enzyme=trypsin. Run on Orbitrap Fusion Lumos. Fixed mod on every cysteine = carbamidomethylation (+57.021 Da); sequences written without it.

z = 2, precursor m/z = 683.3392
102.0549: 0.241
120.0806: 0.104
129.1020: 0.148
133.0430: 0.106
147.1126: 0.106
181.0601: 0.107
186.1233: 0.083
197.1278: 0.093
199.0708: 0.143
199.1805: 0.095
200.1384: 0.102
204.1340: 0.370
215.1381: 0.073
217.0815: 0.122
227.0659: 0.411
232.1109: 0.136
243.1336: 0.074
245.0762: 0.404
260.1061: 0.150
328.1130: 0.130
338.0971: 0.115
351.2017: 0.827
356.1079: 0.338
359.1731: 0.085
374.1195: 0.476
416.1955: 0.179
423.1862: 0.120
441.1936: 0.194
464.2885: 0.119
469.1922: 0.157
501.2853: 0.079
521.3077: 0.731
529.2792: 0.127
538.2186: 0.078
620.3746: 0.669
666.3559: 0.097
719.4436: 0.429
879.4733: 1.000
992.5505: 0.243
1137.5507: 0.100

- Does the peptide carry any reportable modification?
  None to report.

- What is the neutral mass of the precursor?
  1364.664 Da = 2 × (m/z − 1.00728).

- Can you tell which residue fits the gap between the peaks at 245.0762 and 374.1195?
  The interval measures 129.0433 and matches glutamate (E), residue mass 129.0426.

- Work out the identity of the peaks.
  147.1126  y1
204.1340  y2
351.2017  y3
464.2885  y4
521.3077  y5
620.3746  y6
719.4436  y7
879.4733  y8
992.5505  y9
245.0762  b2
374.1195  b3
129.1020  y1-H2O
186.1233  y2-H2O
227.0659  b2-H2O
356.1079  b3-H2O
469.1922  b4-H2O
102.0549  a1
217.0815  a2
215.1381  int EI-CO
232.1109  int CV-CO
243.1336  int EI
260.1061  int CV
359.1731  int CVV
416.1955  int CVVG
120.0806  imm(F)
133.0430  imm(C(cam))

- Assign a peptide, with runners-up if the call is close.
  EDEICVVGIFGK, probability 99%